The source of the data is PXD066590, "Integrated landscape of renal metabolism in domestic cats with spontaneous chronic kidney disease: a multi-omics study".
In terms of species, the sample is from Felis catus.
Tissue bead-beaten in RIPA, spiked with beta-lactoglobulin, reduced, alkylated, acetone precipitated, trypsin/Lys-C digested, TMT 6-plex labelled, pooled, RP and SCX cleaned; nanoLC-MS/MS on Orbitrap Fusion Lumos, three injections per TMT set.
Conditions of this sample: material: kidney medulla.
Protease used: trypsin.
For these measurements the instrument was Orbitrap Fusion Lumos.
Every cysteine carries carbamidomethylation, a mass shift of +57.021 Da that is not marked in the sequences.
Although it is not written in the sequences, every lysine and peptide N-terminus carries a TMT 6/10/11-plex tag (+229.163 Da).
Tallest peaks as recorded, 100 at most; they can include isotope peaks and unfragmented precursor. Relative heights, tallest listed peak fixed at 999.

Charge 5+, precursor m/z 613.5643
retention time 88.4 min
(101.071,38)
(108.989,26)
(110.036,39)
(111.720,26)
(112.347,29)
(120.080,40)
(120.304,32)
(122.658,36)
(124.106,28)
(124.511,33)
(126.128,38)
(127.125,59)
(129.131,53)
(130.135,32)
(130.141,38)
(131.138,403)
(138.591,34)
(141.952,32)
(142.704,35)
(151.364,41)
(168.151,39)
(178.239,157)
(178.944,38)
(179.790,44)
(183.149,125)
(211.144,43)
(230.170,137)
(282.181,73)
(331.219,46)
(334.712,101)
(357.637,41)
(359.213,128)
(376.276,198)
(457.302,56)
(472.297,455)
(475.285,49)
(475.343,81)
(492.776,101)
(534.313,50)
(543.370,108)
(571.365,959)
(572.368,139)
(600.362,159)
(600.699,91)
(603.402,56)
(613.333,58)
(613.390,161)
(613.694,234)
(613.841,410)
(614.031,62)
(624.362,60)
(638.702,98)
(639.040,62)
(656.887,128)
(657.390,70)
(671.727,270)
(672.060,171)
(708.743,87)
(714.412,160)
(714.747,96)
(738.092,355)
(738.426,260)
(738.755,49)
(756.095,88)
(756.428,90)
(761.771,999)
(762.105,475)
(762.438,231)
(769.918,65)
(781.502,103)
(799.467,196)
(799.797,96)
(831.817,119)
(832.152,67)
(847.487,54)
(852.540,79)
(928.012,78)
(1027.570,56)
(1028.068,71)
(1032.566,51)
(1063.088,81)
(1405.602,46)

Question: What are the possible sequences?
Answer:
* ELVPIAAQVDKEHRFPTAQVK | near certain

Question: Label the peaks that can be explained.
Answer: 376.276 -> y1, 475.343 -> y2, 603.402 -> y3, 656.887 -> y9^2, 600.362 -> y11^3, 638.702 -> y12^3, 671.727 -> y13^3, 714.412 -> y14^3, 738.092 -> y15^3, 761.771 -> y16^3, 799.467 -> y17^3, 831.817 -> y18^3, 359.213 -> b1, 472.297 -> b2, 571.365 -> b3, 781.502 -> b5, 852.540 -> b6, 331.219 -> a1, 543.370 -> a3, 183.149 -> internal PI-28, 211.144 -> internal PI, 282.181 -> internal PIA, 101.071 -> imm Q, 120.080 -> imm F, 230.170 -> whole tag, 126.128 -> reporter, 127.125 -> reporter, 129.131 -> reporter, 130.135 -> reporter, 130.141 -> reporter, 131.138 -> reporter, 572.368 -> b3+i, 600.699 -> y11^3+i, 639.040 -> y12^3+i, 657.390 -> y9^2+i, 672.060 -> y13^3+i, 714.747 -> y14^3+i, 738.426 -> y15^3+i, 738.755 -> y15^3+2i, 762.105 -> y16^3+i, 762.438 -> y16^3+2i, 799.797 -> y17^3+i, 832.152 -> y18^3+i

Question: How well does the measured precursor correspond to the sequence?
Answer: The m/z calculates to 613.5643, so the error is +0.1 ppm.

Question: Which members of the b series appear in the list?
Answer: b1, b2, b3, b5 and b6.

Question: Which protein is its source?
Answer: short-chain acyl-CoA dehydrogenase (ACADS, A0ABI7YVR7), residues 52 to 72.